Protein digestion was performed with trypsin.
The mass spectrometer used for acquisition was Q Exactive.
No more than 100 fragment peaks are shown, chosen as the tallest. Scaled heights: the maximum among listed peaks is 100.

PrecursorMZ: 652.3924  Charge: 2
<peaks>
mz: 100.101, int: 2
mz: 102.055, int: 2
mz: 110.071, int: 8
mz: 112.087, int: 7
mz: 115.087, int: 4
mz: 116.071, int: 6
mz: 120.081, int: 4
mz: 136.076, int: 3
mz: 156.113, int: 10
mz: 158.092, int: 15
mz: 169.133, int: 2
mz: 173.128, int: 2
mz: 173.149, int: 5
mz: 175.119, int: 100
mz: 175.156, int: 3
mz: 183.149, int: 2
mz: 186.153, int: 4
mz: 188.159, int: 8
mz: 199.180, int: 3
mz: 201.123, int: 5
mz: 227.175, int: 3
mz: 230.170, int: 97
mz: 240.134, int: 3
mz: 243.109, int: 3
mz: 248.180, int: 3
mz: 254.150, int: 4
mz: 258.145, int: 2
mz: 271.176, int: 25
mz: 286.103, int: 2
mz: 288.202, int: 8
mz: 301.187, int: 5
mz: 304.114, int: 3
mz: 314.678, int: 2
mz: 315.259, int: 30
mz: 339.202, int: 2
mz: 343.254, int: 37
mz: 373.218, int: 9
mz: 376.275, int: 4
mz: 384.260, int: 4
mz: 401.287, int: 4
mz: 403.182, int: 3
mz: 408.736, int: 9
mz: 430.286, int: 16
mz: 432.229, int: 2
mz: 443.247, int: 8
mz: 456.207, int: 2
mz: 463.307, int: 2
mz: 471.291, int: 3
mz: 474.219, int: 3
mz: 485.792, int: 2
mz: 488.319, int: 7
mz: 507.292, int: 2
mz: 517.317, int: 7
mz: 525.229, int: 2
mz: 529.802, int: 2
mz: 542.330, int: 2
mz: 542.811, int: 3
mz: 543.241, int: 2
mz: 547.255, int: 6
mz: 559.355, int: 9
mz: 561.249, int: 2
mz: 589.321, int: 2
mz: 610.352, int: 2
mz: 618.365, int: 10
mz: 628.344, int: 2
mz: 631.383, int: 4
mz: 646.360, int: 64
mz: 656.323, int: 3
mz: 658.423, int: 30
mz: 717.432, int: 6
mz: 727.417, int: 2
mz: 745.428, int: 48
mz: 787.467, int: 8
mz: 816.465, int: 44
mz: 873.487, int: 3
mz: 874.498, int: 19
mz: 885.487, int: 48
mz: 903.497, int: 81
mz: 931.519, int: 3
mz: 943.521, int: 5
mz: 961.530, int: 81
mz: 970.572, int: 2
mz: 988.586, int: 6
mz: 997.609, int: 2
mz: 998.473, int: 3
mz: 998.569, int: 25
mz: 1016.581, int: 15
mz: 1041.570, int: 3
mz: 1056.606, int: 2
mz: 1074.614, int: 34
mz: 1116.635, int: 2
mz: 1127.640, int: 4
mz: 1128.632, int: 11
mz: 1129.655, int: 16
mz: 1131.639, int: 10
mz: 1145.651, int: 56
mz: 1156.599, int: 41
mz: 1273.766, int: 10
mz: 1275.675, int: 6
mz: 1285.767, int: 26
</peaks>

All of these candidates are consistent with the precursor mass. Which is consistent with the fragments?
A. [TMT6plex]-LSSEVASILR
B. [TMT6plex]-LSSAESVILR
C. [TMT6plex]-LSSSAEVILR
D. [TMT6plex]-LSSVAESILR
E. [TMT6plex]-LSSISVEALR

[TMT6plex]-LSSEVASILR, candidate A. Count the b and y ions that match: 18 for A, 12 for B, 12 for C, 14 for D and 11 for E.

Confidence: 99%
Fragment annotation: 175.119 = y1; 288.202 = y2; 401.287 = y3; 488.319 = y4; 559.355 = y5; 658.423 = y6; 787.467 = y7; 874.498 = y8; 961.530 = y9; 343.254 = b1; 430.286 = b2; 517.317 = b3; 646.360 = b4; 745.428 = b5; 816.465 = b6; 903.497 = b7; 1016.581 = b8; 1129.655 = b9; 158.092 = y1-NH3; 271.176 = y2-NH3; 384.260 = y3-NH3; 471.291 = y4-NH3; 542.330 = y5-NH3; 943.521 = y9-H2O; 628.344 = b4-H2O; 727.417 = b5-H2O; 885.487 = b7-H2O; 998.569 = b8-H2O; 315.259 = a1; 618.365 = a4; 717.432 = a5; 988.586 = a8; 173.128 = int SI-CO; 199.180 = int IL-CO; 201.123 = int SI; 227.175 = int IL; 240.134 = int VAS-H2O; 258.145 = int VAS; 286.103 = int SSE-H2O; 304.114 = int SSE; 403.182 = int SSEV; 102.055 = imm(E); 112.087 = imm(R-NH3); 230.170 = intact tag